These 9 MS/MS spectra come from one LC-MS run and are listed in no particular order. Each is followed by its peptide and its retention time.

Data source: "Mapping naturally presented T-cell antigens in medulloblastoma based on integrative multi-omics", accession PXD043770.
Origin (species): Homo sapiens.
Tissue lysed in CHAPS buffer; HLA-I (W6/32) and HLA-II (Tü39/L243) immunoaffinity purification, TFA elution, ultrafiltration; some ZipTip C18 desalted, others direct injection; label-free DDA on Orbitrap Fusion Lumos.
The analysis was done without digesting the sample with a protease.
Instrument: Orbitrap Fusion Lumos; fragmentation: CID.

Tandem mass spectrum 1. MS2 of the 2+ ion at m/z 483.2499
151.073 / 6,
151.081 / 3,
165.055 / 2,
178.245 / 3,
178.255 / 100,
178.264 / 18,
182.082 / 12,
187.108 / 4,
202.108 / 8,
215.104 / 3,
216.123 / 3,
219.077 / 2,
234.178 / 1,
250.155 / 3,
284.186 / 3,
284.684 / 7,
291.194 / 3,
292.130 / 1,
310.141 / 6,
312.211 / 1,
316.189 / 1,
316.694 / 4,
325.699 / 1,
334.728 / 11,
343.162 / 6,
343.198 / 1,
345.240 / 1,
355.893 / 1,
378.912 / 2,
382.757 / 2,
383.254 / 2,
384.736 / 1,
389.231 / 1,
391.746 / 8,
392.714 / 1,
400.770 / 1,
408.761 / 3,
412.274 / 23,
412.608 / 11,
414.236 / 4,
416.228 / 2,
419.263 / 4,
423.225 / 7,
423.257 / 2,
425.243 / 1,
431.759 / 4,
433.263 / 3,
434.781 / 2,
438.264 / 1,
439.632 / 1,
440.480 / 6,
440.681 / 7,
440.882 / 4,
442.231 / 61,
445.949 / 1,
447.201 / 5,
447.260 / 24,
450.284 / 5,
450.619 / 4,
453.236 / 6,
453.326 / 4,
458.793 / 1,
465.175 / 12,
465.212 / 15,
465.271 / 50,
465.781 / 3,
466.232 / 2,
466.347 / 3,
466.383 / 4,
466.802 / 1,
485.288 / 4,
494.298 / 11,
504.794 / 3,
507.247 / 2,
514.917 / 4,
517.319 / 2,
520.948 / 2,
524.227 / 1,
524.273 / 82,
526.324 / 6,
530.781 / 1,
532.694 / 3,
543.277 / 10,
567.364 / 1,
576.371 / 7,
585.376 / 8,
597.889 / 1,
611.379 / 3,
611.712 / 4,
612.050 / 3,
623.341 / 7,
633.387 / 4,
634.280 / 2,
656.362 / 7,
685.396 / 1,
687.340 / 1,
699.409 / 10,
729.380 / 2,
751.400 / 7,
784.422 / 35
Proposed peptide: DVGAVTLQY (prob. 99%)
Fragment ions: 182.082 = y1, 187.108 = a2, 215.104 = b2, 292.130 = y2-H2O, 310.141 = y2, 343.162 = b4, 343.198 = internal-TLQ, 414.236 = a5, 423.225 = y3, 442.231 = b5, 507.247 = y4-NH3, 524.273 = y4, 543.277 = b6, 623.341 = y5, 656.362 = b7, 751.400 = y7, 784.422 = b8
Recorded at 62.4 min

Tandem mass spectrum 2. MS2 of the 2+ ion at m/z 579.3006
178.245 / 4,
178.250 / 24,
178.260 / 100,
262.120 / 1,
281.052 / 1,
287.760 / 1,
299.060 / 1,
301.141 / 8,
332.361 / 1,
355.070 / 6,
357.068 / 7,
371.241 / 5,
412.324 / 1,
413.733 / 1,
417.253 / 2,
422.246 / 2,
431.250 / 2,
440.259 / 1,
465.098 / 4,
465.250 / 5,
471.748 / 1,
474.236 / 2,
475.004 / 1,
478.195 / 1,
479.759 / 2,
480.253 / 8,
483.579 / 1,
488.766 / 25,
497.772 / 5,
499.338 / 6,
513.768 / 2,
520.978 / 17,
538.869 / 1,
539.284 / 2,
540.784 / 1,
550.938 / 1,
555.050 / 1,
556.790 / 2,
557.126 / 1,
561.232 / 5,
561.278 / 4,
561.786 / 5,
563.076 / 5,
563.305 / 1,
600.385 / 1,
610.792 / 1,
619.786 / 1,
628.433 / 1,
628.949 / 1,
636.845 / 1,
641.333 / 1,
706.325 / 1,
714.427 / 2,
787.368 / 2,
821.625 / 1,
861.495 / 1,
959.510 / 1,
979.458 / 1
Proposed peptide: RTLKTNFDY (prob. 99%)
Fragment ions: 371.241 = b3, 422.246 = b7-H2O++, 431.250 = b7++, 479.759 = b8-H2O++, 480.253 = b8-NH3++, 488.766 = b8++, 499.338 = b4, 600.385 = b5, 714.427 = b6, 787.368 = y6, 861.495 = b7
Recorded at 35.3 min

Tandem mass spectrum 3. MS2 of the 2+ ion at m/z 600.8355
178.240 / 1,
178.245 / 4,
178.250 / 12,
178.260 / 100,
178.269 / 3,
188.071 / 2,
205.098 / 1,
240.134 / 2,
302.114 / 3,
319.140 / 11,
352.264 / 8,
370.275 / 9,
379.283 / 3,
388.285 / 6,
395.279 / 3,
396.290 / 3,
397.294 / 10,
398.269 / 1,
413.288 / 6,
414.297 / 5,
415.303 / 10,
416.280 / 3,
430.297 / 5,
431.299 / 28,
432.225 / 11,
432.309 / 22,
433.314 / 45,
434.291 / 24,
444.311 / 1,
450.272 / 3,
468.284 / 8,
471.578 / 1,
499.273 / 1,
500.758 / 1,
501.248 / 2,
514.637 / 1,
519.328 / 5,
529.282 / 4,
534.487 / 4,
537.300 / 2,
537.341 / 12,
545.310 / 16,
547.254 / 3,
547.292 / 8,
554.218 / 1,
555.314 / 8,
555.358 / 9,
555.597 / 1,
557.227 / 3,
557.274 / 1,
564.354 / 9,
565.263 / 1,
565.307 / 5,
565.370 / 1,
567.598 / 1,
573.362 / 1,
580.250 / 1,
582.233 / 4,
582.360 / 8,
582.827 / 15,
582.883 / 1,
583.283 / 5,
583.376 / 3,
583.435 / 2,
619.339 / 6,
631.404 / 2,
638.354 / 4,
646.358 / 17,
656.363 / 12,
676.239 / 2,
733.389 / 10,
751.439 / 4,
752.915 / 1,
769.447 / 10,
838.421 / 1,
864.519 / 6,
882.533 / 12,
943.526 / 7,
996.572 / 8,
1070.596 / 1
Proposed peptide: VSAPLSTIINW (prob. 99%)
Fragment ions: 205.098 = y1, 240.134 = b3-H2O, 302.114 = y2-NH3, 319.140 = y2, 432.225 = y3, 450.272 = b5-H2O, 468.284 = b5, 537.300 = b6-H2O, 545.310 = y4, 555.314 = b6, 638.354 = b7-H2O, 646.358 = y5, 656.363 = b7, 733.389 = y6, 751.439 = b8-H2O, 769.447 = b8, 864.519 = b9-H2O, 882.533 = b9, 943.526 = y8, 996.572 = b10
Recorded at 88.9 min

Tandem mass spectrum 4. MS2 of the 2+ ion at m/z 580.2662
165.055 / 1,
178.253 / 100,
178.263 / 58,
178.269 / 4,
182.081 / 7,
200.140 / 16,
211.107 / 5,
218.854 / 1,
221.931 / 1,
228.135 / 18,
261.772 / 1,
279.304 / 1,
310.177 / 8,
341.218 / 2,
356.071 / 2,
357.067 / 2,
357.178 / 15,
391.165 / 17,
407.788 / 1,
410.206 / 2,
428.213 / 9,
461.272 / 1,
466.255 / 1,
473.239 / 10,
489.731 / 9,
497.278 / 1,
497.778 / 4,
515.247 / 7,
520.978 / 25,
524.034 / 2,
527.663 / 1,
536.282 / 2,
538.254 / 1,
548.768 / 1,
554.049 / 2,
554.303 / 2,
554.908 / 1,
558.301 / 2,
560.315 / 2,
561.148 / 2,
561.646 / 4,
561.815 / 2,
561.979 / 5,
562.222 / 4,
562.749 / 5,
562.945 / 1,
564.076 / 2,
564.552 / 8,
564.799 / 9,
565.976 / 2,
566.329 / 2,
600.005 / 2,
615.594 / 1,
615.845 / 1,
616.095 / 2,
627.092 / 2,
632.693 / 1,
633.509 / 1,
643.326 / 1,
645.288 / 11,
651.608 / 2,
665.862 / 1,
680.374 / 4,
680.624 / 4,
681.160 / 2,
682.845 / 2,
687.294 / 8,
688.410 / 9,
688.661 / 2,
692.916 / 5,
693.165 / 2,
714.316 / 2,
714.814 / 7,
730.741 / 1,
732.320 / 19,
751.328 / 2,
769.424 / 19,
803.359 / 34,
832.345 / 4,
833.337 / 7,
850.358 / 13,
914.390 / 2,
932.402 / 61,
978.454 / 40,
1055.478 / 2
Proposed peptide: NLEASGDYKY (prob. 99%)
Fragment ions: 182.081 = y1, 200.140 = a2, 211.107 = b2-NH3, 228.135 = b2, 310.177 = y2, 357.178 = b3, 410.206 = b4-H2O, 428.213 = b4, 473.239 = y3, 489.731 = b9++, 515.247 = b5, 645.288 = y5, 687.294 = b7, 714.316 = y6-H2O, 732.320 = y6, 803.359 = y7, 832.345 = b8-H2O, 833.337 = b8-NH3, 850.358 = b8, 914.390 = y8-H2O, 932.402 = y8, 978.454 = b9
Recorded at 37.5 min

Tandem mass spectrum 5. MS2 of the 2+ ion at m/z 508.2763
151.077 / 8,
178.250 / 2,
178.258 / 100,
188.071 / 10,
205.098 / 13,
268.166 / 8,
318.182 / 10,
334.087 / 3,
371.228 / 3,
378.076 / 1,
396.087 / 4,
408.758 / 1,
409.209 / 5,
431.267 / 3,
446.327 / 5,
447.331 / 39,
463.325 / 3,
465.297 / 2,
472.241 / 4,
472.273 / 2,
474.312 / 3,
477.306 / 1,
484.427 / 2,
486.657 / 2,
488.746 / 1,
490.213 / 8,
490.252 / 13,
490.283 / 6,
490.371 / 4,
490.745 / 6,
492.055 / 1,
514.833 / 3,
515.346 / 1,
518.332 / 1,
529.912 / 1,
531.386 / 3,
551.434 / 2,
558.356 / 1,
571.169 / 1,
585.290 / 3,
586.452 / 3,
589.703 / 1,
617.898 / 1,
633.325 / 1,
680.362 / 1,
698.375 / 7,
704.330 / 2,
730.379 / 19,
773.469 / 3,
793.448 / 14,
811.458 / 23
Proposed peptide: VSVPDSLLW (prob. 99%)
Fragment ions: 205.098 = y1, 268.166 = b3-H2O, 318.182 = y2, 431.267 = y3, 585.290 = b6, 633.325 = y5, 680.362 = b7-H2O, 698.375 = b7, 730.379 = y6, 793.448 = b8-H2O, 811.458 = b8
Recorded at 84.2 min

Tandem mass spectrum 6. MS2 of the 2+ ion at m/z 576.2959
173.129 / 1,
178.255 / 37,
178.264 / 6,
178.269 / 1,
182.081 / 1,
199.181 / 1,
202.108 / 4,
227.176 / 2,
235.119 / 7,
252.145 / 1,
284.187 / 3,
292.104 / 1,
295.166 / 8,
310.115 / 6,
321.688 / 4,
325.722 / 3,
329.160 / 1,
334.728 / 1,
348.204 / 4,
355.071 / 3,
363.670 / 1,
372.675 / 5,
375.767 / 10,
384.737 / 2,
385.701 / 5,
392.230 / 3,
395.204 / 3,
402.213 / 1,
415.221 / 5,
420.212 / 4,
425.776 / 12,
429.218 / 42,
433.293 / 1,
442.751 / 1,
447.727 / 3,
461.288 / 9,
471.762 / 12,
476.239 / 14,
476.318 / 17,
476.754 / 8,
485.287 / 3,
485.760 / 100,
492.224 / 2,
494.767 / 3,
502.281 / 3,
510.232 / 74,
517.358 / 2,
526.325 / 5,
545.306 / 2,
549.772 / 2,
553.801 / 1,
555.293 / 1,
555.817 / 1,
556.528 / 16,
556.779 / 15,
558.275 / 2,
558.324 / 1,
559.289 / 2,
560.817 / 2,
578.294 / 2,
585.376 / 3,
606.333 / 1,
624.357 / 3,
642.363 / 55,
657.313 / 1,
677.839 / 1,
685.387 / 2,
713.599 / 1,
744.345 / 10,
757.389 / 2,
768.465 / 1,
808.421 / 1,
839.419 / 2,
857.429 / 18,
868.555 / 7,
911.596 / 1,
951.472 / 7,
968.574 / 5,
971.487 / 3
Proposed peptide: SIGHDPHLLY (prob. 99%)
Fragment ions: 173.129 = a2, 182.081 = y1, 199.181 = internal-LL-CO, 227.176 = internal-LL, 235.119 = internal-PH, 295.166 = y2, 310.115 = internal-GHD, 321.688 = y5++, 348.204 = internal-PHL, 363.670 = b7-H2O++, 372.675 = b7++, 395.204 = b4, 420.212 = b8-H2O++, 429.218 = b8++, 447.727 = y7++, 461.288 = internal-PHLL, 476.239 = y8++, 476.754 = b9-H2O++, 485.760 = b9++, 492.224 = b5-H2O, 510.232 = b5, 545.306 = y4, 642.363 = y5, 744.345 = b7, 757.389 = y6, 839.419 = b8-H2O, 857.429 = b8, 951.472 = y8
Recorded at 43.1 min

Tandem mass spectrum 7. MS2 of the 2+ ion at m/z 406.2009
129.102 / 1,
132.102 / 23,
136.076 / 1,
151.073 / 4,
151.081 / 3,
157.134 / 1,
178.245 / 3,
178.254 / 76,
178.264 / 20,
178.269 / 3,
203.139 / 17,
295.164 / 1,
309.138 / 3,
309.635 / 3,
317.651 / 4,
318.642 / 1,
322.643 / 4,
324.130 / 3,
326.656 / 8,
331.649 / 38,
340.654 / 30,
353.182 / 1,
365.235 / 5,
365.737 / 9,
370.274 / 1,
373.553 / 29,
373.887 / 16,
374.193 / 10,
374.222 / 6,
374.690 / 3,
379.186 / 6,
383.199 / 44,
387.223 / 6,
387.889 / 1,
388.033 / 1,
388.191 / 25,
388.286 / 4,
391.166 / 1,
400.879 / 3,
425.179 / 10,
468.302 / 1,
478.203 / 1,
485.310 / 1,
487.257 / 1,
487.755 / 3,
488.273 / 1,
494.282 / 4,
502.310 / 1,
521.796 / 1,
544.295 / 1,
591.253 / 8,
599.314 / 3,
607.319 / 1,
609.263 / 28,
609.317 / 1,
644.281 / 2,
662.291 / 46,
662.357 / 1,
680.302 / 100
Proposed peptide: GEHTPSAL (prob. 98%)
Fragment ions: 132.102 = y1, 203.139 = y2, 324.130 = b3, 331.649 = b7-H2O++, 340.654 = b7++, 387.223 = y4, 425.179 = b4, 488.273 = y5, 591.253 = b6-H2O, 607.319 = y6-H2O, 609.263 = b6, 662.291 = b7-H2O, 680.302 = b7
Recorded at 24.3 min

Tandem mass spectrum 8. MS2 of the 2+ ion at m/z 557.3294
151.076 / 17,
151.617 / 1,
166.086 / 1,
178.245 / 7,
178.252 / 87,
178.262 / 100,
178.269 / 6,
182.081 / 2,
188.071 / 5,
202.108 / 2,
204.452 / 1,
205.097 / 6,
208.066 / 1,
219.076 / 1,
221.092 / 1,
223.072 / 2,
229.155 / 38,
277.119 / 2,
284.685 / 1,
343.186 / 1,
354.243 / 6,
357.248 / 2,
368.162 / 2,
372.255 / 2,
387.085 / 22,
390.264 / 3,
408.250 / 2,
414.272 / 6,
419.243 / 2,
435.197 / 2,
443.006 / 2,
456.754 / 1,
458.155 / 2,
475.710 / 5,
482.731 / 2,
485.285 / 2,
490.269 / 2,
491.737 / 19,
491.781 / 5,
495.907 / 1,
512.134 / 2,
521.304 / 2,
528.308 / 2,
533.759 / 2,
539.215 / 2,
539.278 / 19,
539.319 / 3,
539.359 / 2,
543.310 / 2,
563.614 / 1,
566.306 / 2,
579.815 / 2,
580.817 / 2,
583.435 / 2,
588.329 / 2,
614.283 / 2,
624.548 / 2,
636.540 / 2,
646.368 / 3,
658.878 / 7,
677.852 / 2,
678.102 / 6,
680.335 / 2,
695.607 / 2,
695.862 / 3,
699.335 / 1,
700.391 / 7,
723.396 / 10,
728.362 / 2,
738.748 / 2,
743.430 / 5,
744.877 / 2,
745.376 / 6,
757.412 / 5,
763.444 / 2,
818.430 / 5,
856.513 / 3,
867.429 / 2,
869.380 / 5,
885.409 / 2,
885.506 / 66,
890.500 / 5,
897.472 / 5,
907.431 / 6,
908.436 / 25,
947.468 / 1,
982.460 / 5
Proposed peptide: SAVISLEGKPL (prob. 99%)
Fragment ions: 229.155 = y2, 357.248 = y3, 414.272 = y4, 491.781 = b10++, 543.310 = y5, 700.391 = b7, 743.430 = y7, 757.412 = b8, 856.513 = y8, 885.506 = b9
Recorded at 55.2 min

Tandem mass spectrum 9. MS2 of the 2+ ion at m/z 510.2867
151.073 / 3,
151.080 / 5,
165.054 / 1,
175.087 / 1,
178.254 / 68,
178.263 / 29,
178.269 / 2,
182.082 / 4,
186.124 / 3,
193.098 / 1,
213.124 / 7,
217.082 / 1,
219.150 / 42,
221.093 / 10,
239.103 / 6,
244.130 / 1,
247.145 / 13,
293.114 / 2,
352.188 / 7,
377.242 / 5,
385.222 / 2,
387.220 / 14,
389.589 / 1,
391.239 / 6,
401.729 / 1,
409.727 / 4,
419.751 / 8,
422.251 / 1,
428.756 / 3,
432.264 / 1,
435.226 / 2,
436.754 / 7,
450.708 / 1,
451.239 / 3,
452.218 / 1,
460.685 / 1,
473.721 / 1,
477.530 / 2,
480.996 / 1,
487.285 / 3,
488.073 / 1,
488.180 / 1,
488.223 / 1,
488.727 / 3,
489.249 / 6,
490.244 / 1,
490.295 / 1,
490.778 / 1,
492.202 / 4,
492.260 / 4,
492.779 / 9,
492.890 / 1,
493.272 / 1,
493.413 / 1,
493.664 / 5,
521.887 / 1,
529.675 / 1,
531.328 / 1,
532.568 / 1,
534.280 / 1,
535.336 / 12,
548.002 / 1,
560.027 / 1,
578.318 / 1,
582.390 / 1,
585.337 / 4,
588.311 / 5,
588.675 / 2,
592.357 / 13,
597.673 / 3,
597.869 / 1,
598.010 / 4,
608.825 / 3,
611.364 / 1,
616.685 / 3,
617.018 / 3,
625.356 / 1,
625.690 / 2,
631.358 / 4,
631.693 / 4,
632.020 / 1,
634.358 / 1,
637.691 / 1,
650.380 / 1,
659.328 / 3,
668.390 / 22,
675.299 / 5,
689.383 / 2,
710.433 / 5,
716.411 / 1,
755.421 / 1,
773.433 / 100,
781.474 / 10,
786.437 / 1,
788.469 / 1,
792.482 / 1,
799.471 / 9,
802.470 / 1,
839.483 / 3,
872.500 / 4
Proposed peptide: FVGKVHIGY (prob. 99%)
Fragment ions: 182.082 = y1, 186.124 = internal-GK, 219.150 = a2, 221.093 = y2-H2O, 239.103 = y2, 247.145 = b2, 352.188 = y3, 387.220 = y7++, 391.239 = b7++, 419.751 = b8++, 422.251 = internal-GKVH, 432.264 = b4, 436.754 = y8++, 489.249 = y4, 531.328 = b5, 588.311 = y5, 650.380 = b6-H2O, 668.390 = b6, 716.411 = y6, 773.433 = y7, 781.474 = b7, 872.500 = y8
Recorded at 41.0 min